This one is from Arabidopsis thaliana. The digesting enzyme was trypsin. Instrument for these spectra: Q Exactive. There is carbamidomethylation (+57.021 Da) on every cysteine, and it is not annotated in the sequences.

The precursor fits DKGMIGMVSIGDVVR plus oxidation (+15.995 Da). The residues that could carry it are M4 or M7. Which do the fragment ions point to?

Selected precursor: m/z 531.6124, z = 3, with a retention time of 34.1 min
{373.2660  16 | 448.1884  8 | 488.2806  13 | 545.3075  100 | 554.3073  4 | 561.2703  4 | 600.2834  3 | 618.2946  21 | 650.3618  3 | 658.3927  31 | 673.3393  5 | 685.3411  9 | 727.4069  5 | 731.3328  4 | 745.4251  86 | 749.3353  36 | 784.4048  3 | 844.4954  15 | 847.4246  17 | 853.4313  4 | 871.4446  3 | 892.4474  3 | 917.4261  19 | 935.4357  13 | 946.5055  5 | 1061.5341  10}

M4 is the modified position, so the peptide reads DKGM[Oxidation]IGMVSIGDVVR. For b4 at 448.1884, b5 at 561.2703 and b6 at 618.2946, M4 gives a match and placement on M7 gives none.

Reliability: 0.99
Explained peaks: 448.1884 b4, 488.2806 y4, 545.3075 y5, 561.2703 b5, 600.2834 b6-H2O, 618.2946 b6, 658.3927 y6, 685.3411 b7-CH4SO, 727.4069 y7-H2O, 731.3328 b7-H2O, 745.4251 y7, 749.3353 b7, 784.4048 b8-CH4SO, 844.4954 y8, 871.4446 b9-CH4SO, 917.4261 b9-H2O, 935.4357 b9